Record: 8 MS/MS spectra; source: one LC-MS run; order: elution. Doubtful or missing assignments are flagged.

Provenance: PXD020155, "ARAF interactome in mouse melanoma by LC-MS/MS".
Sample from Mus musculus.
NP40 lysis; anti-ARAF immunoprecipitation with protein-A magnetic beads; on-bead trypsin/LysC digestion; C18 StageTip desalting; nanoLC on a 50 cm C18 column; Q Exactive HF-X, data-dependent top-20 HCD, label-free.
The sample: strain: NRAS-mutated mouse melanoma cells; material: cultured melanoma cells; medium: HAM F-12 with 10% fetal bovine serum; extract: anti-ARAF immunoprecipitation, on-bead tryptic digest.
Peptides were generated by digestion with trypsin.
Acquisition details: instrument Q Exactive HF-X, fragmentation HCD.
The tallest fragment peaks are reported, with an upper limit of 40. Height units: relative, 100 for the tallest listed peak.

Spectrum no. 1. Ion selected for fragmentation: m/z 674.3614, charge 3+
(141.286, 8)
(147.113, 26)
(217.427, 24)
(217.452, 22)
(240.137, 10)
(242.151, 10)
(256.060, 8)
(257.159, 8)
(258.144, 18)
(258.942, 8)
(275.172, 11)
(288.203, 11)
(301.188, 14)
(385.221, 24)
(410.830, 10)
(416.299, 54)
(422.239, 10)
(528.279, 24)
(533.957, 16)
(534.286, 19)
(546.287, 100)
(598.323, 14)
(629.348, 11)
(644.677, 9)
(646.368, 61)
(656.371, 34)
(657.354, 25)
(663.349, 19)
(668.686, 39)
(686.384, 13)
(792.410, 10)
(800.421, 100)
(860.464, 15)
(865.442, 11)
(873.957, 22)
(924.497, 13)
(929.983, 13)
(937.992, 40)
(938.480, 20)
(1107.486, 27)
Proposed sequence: VEIRRDHLHTLNDFQK
Conf.: 0.90
Competing matches: none close
Matched intensity: 36%
Fragment annotation:
- b13^2, 800.421
- b15^2, 937.992
- prec-17^3, 668.686
- y1, 147.113
- b6^2, 385.221
- b14^2, 873.957
- y2-17, 258.144
- y14^3, 598.323
- y2, 275.172
- y7, 865.442
- b10^2, 629.348
- y3, 422.239
- y2-18, 257.159

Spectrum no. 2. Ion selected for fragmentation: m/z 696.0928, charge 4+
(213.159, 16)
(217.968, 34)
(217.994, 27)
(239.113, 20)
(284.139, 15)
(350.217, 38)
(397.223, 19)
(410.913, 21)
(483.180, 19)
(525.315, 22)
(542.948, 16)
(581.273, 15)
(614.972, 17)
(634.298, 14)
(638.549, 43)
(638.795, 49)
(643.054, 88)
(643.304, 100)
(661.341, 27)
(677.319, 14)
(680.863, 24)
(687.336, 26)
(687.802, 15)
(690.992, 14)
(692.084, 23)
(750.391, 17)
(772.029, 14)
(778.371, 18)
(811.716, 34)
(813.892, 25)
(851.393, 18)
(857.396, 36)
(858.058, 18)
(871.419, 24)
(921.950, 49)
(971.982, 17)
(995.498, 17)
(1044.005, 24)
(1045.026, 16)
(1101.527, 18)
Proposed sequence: LVHTEDPFTDEHKERQEVEMLAK
Conf.: 0.90
Competing matches: none close
Matched intensity: 44%
Fragment annotation:
- y21^4 isotope, 643.304
- y21^4, 643.054
- y15^2, 921.950
- b3, 350.217
- y11^2, 680.863
- y14^2, 871.419
- y17^2, 1044.005
- int(HTED), 483.180
- y18^2, 1101.527
- y15^3, 614.972
- y16^2, 995.498
- b2, 213.159
- y13^3, 542.948
- b6-18, 677.319

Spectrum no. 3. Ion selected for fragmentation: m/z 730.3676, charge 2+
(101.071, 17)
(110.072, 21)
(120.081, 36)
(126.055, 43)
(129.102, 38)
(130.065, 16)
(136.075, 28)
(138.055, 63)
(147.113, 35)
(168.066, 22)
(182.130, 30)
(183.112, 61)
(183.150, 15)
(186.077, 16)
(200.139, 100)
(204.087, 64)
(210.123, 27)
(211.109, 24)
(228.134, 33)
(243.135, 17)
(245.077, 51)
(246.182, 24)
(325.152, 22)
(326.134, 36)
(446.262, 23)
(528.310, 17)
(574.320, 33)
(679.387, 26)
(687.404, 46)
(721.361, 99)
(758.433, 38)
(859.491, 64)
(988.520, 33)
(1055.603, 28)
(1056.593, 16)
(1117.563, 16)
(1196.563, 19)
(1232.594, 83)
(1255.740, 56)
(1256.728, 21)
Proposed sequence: QVDEETALEQAVK
Conf.: 0.99
Competing matches: none close
Matched intensity: 59%
Fragment annotation:
- a2, 200.139
- prec-18^2, 721.361
- y11, 1232.594
- y8, 859.491
- int(DE), 245.077
- y6, 687.404
- y7, 758.433
- y1-18, 129.102
- b3-17, 326.134
- y1, 147.113
- b2, 228.134
- y5, 574.320
- y9, 988.520
- b2-18, 210.123
- y2, 246.182
- b2-17, 211.109
- b3-18, 325.152
- b11-18, 1196.563
- int(LE), 243.135
- a1, 101.071
- y10, 1117.563

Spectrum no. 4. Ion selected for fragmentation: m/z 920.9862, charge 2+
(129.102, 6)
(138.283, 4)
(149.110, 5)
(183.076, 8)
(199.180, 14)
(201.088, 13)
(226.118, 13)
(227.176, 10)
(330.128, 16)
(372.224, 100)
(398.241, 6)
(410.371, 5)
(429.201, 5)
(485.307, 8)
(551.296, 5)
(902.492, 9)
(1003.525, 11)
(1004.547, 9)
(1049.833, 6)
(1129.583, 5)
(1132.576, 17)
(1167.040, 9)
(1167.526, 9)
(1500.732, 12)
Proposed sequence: LLNGPDVETGTSTAIPQK
Conf.: 0.90
Competing matches: none close
Matched intensity: 67%
Fragment annotation:
- y3, 372.224
- y11, 1132.576
- a2, 199.180
- int(PQ), 226.118
- y15, 1500.732
- y10, 1003.525
- b2, 227.176
- y9, 902.492
- y4, 485.307
- y1-18, 129.102
- b4, 398.241

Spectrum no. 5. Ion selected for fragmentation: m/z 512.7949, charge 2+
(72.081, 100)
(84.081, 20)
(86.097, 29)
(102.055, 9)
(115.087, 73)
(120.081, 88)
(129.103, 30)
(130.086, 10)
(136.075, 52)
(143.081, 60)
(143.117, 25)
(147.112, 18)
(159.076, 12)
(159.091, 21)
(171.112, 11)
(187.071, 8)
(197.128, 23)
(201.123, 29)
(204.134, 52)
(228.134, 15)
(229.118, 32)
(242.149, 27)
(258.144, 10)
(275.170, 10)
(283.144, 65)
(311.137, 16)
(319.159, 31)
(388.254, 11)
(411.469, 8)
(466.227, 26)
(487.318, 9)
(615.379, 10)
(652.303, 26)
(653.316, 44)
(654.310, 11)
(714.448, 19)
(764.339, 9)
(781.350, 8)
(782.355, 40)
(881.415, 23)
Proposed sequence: FYVQVLQK
Conf.: 0.99
Competing matches: none close
Matched intensity: 44%
Fragment annotation:
- imm. V, 72.081
- imm. F, 120.081
- a2, 283.144
- imm. Y, 136.075
- y1-18, 129.103
- imm. L/I, 86.097
- imm. K-17, 84.081
- y6, 714.448
- y1, 147.112
- b2, 311.137
- y3, 388.254
- y2-17, 258.144
- y5, 615.379
- y2, 275.170
- y1-17, 130.086
- y4, 487.318

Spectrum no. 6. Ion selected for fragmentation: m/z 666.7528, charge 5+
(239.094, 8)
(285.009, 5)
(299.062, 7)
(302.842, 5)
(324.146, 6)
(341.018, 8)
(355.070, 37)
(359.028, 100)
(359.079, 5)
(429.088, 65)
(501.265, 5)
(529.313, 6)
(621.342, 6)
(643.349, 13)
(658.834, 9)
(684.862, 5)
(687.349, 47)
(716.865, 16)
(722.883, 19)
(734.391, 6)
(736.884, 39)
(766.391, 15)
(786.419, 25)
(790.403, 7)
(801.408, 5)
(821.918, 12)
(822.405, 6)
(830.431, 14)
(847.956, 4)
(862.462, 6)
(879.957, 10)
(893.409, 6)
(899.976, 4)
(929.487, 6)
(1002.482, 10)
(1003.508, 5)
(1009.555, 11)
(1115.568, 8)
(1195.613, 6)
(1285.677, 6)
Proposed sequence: IRHVDAHATLSDGVVVQVM[+15.9949]GLLSNSGQPERK
Conf.: 0.90
Competing matches: none close
Matched intensity: 47%
Fragment annotation:
- b13^2, 687.349
- b14^2, 736.884
- b15^2, 786.419
- y13^2, 716.865
- y14^2, 766.391
- y15^2, 830.431
- y12^2, 643.349
- y15-17^2, 821.918
- y9, 1002.482
- y16^2, 879.957
- b12^2, 658.834
- y10, 1115.568
- y17^2, 929.487
- y14-64^2, 734.391
- y4, 529.313
- y12, 1285.677
- b5, 621.342
- b9^2, 501.265
- y13-64^2, 684.862
- y7, 801.408
- b17^2, 899.976
- y16-64^2, 847.956

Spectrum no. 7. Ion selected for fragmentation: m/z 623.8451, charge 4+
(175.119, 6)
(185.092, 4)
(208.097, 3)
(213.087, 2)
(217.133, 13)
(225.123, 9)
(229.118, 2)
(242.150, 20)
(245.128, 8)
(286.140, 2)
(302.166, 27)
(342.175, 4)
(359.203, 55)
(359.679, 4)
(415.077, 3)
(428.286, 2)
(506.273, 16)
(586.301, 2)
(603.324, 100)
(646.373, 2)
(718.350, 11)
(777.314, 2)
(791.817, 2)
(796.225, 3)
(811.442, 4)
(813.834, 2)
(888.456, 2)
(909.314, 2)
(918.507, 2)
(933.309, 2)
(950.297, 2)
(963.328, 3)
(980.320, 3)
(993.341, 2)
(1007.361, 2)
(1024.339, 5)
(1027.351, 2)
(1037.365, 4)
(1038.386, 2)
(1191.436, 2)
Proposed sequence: TATNGLVTLDNTNLQIHRELLR
Conf.: 0.60
Competing matches: none close
Fragment annotation:
- y1, 175.119
- y13^2, 811.442
- y15^2, 918.507
- y10^2, 646.373

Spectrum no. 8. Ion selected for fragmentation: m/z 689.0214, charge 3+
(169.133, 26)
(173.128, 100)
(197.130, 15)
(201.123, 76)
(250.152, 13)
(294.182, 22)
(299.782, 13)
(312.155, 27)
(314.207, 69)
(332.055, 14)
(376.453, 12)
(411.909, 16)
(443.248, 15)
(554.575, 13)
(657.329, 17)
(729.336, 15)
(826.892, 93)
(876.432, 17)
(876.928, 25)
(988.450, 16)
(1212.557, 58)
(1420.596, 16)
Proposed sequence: SLLVPVDEPKTNTDDFFK
Conf.: 0.60
Competing matches: none close
Fragment annotation:
- a2, 173.128
- y14^2, 826.892
- b2, 201.123
- b3, 314.207
- int(PVD), 312.155
- int(VP-28), 169.133
- y15^2 isotope, 876.928
- y2, 294.182
- y15^2, 876.432
- int(VP), 197.130